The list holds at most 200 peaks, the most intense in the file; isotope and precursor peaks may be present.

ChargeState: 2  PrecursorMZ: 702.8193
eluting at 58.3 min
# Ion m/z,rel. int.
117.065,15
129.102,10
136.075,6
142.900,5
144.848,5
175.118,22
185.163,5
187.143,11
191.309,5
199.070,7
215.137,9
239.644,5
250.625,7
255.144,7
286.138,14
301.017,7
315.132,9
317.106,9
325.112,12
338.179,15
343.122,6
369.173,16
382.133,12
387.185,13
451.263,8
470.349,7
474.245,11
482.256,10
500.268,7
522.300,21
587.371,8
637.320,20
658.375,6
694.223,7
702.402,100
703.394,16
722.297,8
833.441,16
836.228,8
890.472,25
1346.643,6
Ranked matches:
  (pyro)-QSGSGDGPVDAIYR, probability 99%
Intensity explained: 41%
Protein match: 2-isopropylmalate synthase (leuA, A0A0K2G8K3)
Neutral mass: 1403.624 Da
Order taken from the database: Q1-S2, G3-S4, G5-D6, P8-V9
Peak annotations: 136.08 (imm(Y)), 175.12 (y1), 199.07 (b2), 286.14 (internal VDA), 317.11 (internal GSGD), 325.11 (b4-H2O), 338.18 (y2), 343.12 (b4), 369.17 (internal DGPV), 382.13 (b5-H2O), 451.26 (y3), 522.30 (y4), 637.32 (y5), 833.44 (y7), 890.47 (y8)

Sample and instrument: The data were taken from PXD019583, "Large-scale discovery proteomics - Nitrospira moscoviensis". Taxon: Nitrospira moscoviensis. Experimental condition: run type: fraction series; strain: M-1; genome: NZ_CP011801.1; material: cells; medium: NOB mineral salts medium with nitrite; setting: membrane bioreactor, steady state; extract: soluble protein fraction, high pH reversed-phase fractionated; fraction: high pH fraction 2. The enzyme used for digestion was trypsin. Mass spectrometer used: Q Exactive.